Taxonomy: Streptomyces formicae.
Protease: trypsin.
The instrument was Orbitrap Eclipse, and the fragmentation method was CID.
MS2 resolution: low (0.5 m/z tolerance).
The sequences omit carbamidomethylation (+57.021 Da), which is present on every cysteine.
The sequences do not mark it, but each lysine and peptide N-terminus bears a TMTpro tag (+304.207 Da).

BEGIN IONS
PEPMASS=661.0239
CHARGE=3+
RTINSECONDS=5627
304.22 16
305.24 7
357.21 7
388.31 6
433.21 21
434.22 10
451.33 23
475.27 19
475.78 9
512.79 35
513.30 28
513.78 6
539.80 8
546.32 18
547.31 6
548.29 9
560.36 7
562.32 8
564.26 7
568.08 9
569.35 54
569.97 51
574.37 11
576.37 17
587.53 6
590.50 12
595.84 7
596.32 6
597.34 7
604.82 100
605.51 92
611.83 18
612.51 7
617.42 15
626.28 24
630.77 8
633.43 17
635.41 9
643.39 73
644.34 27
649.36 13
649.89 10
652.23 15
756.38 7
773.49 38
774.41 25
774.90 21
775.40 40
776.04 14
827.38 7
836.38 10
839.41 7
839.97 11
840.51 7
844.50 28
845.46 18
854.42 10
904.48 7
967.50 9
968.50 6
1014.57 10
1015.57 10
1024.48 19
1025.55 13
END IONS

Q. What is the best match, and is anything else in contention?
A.
- FEDGTLGLALNLEER: firm, 99%

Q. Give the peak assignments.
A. 304.22 = y2, 433.21 = y3, 512.79 = b7++, 546.32 = y4, 547.31 = y4 isotope, 560.36 = b8-H2O++, 569.35 = b8++, 595.84 = b9-H2O++, 604.82 = b9++, 643.39 = y12++, 773.49 = y6, 775.40 = b12++, 836.38 = b5-H2O, 839.41 = b13++, 844.50 = y7, 845.46 = y7 isotope, 854.42 = b5, 967.50 = b6, 968.50 = b6 isotope, 1014.57 = y9, 1024.48 = b7, 1025.55 = b7 isotope

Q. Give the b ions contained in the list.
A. b5, b6, b7, b8, b9, b12 and b13.